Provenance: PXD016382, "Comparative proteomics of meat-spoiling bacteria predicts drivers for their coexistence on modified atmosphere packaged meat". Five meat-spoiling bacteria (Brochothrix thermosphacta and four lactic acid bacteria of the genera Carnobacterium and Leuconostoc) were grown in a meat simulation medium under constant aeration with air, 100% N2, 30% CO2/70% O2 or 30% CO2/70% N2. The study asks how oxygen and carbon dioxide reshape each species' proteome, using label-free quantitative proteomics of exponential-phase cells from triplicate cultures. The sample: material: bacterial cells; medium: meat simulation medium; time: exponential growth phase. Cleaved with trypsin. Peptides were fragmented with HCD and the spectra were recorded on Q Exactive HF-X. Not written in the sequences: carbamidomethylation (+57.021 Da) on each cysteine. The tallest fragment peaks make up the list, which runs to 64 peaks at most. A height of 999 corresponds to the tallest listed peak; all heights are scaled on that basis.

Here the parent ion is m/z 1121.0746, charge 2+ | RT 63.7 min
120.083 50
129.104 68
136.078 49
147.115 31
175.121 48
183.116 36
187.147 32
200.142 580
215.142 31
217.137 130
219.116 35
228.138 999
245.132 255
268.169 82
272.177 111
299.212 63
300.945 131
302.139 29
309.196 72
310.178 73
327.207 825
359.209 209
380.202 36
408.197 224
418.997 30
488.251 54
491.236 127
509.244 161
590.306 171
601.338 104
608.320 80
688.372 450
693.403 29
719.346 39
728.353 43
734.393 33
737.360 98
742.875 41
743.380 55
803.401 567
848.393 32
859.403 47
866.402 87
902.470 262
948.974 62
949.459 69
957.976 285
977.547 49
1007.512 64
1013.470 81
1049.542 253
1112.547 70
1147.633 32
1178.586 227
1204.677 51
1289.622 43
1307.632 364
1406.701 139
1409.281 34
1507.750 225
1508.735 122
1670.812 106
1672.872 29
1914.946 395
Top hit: NLVPFYTVEEFVN[Deamidated]SLESPR, probability 0.99
Modifications: deamidation on N13
Calculated mass: 2240.1001 Da
Error: +15.4 ppm
Intensity explained: 82%
Protein match: 6-phosphogluconate dehydrogenase, decarboxylating (gndA, A0A1D2LDY5)
Organism: Brochothrix thermosphacta
Neutral mass: 2240.135 Da
Stretches of unproven order: N1-L2, P4-F5
Explained peaks: imm F at 120.083 | imm Y at 136.078 | y1 at 175.121 | a2 at 200.142 | PF-CO internal at 217.137 | b2 at 228.138 | PF internal at 245.132 | y2 at 272.177 | a3 at 299.212 | VN[Deamidated]S internal at 302.139 | b3-H2O at 309.196 | b3-NH3 at 310.178 | b3 at 327.207 | y3 at 359.209 | PFY internal at 408.197 | y4 at 488.251 | PFYT internal at 509.244 | y5 at 601.338 | PFYTV internal at 608.320 | y6 at 688.372 | b6 at 734.393 | PFYTVE internal at 737.360 | y7 at 803.401 | y8 at 902.470 | y16-H2O²⁺ at 948.974 | y16-NH3²⁺ at 949.459 | y16²⁺ at 957.976 | y17²⁺ at 1007.512 | y9 at 1049.542 | y10 at 1178.586 | y11-H2O at 1289.622 | y11 at 1307.632 | y12 at 1406.701 | y13 at 1507.750 | y14 at 1670.812 | y16 at 1914.946